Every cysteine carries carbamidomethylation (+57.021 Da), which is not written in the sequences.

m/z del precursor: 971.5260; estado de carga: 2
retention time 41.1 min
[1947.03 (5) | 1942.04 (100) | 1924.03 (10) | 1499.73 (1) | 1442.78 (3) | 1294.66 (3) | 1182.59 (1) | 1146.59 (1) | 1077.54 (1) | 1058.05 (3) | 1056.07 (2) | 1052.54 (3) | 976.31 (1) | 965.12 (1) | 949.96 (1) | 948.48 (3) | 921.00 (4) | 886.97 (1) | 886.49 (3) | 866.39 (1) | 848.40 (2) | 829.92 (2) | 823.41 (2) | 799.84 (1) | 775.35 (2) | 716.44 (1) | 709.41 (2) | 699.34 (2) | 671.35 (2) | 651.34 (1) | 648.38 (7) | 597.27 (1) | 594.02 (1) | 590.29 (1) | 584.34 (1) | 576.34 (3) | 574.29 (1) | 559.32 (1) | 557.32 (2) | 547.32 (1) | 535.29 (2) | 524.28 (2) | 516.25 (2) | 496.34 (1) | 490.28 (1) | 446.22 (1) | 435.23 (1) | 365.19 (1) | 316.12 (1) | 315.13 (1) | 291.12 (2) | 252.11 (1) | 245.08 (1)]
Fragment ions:
y4: 524.28
y7 +DAL: 823.41
y9 +TQ: 1052.54
y11 +IE: 1294.66
y14²⁺ +NHL: 829.92
y15²⁺ +L: 886.49
b5: 535.29
b6 +L: 648.38
precursor: 1942.04
Match: GILNHLIETQDALVSYR [strong, 90%]
Mods: none; Monoisotopic mass: 1941.0320 Da; Intensity explained: 61%; Protein's organism: Caulobacter vibrioides

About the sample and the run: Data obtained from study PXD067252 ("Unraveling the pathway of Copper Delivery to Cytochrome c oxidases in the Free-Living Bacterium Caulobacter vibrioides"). Sample organism: Caulobacter vibrioides NA1000. Sample details: strain: NA1000; material: whole cells. Peptides were generated by digestion with trypsin. The mass spectrometer used for acquisition was timsTOF Pro.